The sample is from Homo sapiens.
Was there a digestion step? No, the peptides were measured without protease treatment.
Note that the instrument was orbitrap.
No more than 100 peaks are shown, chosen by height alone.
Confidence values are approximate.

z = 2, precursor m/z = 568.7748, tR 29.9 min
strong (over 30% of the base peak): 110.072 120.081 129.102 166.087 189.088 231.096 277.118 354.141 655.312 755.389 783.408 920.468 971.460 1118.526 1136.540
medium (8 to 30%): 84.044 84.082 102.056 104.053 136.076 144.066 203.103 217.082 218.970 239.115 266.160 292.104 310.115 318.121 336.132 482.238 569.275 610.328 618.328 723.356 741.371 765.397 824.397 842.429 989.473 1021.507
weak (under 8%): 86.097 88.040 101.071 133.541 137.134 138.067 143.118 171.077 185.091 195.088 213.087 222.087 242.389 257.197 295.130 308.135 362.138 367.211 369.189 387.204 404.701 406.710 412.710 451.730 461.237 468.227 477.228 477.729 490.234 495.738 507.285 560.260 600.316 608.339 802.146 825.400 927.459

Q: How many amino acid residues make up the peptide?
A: 9 amino acid residues.

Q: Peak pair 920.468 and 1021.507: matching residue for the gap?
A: It works out to 101.039, which fits threonine (T) (residue mass 101.048).

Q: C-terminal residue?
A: F = phenylalanine.

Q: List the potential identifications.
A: DTHKKMTEF (very high, 99%)

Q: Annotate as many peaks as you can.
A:
* 84.04 = immonium E-H2O
* 84.08 = immonium K-NH3
* 88.04 = a1+
* 102.06 = immonium E
* 104.05 = immonium M
* 110.07 = immonium H
* 120.08 = immonium F
* 166.09 = y1+
* 189.09 = a2+
* 203.10 = int. TE-CO
* 213.09 = int. TE-H2O
* 217.08 = b2+
* 231.10 = int. TE
* 239.12 = int. TH
* 257.20 = int. KK
* 266.16 = int. HK
* 277.12 = y2-H2O+
* 295.13 = y2+
* 336.13 = b3-H2O+
* 354.14 = b3+
* 362.14 = int. MTE
* 367.21 = int. THK
* 412.71 = b7-H2O++
* 451.73 = y7-H2O++
* 477.23 = b8-H2O++
* 482.24 = b4+
* 490.23 = int. KMTE
* 560.26 = parent-NH3++
* 610.33 = b5+
* 655.31 = y5+
* 723.36 = b6-H2O+
* 741.37 = b6+
* 765.40 = y6-H2O+
* 783.41 = y6+
* 842.43 = b7+
* 920.47 = y7+
* 971.46 = b8+
* 1021.51 = y8+
* 1136.54 = parent+

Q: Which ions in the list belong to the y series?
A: y1, y2, y5, y6, y7 and y8.

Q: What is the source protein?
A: Zinc finger CCCH-type with G patch domain-containing protein (ZGPAT, Q8N5A5), residues 523 to 531.

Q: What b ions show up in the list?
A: b2, b3, b4, b5, b6, b7 and b8.

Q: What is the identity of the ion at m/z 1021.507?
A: At m/z 1021.507 the ion is y8+, which denotes the last 8 residues (THKKMTEF), charge 1+.